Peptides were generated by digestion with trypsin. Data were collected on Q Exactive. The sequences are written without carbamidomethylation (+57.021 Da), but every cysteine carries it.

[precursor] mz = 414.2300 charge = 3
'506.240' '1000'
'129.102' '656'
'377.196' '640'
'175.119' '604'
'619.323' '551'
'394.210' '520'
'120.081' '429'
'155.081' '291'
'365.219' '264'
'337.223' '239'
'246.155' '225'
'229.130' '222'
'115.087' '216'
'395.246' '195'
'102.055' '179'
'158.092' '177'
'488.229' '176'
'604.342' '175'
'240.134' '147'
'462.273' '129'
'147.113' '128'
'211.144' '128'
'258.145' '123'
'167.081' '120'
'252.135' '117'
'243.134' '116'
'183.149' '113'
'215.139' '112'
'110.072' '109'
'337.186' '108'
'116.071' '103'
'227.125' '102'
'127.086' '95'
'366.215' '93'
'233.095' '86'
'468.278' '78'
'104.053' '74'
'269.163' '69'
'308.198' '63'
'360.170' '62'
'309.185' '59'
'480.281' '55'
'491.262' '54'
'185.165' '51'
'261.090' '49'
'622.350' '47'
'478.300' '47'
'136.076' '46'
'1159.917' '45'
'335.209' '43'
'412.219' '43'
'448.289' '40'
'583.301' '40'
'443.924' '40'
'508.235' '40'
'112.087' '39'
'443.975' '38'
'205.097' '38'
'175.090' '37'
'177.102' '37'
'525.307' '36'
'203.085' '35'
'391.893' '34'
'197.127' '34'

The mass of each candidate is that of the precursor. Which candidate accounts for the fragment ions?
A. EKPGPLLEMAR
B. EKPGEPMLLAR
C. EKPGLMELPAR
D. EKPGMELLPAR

A

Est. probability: 0.99
Peak assignments: {"y1": 175.119, "y2": 246.155, "y3": 377.196, "y4": 506.240, "y5": 619.323, "b2": 258.145, "b4": 412.219, "b6": 622.350, "y1-NH3": 158.092, "y2-NH3": 229.130, "y3-NH3": 360.170, "y4-H2O": 488.229, "b2-H2O": 240.134, "b3-H2O": 337.186, "b4-H2O": 394.210, "b5-H2O": 491.262, "b6-H2O": 604.342, "a1": 102.055, "PG-CO internal": 127.086, "PG internal": 155.081, "MA-CO internal": 175.090, "PL-CO internal": 183.149, "MA internal": 203.085, "PL internal": 211.144, "LE-CO internal": 215.139, "EM-CO internal": 233.095, "LE internal": 243.134, "PGP internal": 252.135, "EM internal": 261.090, "PGPL internal": 365.219, "PGPLL internal": 478.300, "imm. M": 104.053, "imm. R-NH3": 112.087}